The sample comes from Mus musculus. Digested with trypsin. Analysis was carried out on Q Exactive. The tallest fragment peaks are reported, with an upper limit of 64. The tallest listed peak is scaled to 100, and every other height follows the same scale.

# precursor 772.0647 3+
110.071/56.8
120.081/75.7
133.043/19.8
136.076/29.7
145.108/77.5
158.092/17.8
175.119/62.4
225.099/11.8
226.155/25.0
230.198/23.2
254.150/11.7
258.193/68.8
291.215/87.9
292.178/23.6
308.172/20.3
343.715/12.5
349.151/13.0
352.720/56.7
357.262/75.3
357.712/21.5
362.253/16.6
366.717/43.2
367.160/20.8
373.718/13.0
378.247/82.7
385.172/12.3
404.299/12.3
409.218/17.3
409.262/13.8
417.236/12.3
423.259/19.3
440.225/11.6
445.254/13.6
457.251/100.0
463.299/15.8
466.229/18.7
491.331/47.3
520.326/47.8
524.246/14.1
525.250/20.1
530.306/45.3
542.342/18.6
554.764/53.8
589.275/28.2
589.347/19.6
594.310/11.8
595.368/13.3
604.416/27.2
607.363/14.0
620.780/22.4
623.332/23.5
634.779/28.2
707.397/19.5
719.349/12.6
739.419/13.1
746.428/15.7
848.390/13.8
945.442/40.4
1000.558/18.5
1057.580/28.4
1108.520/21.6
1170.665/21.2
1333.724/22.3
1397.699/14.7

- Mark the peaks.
  * 457.251 = y4
* 145.108 = tag ion
* 120.081 = F immonium
* 258.193 = b1
* 175.119 = y1
* 110.071 = H immonium
* 530.306 = b8(2+)
* 366.717 = b5(2+)
* 945.442 = y8
* 136.076 = Y immonium
* 230.198 = a1
* 357.712 = b5-18(2+)
* 423.259 = b6(2+)
* 158.092 = y1-17
* 848.390 = y7
* 595.368 = b4
* 719.349 = y6
* 440.225 = y4-17

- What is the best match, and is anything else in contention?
  (+144.10)-ILHSHLVDYFPEFDGPQR
Confidence in the match: high
Not ruled out: none

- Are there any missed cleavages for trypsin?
  No missed cleavages.

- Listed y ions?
  y1, y4, y6, y7 and y8.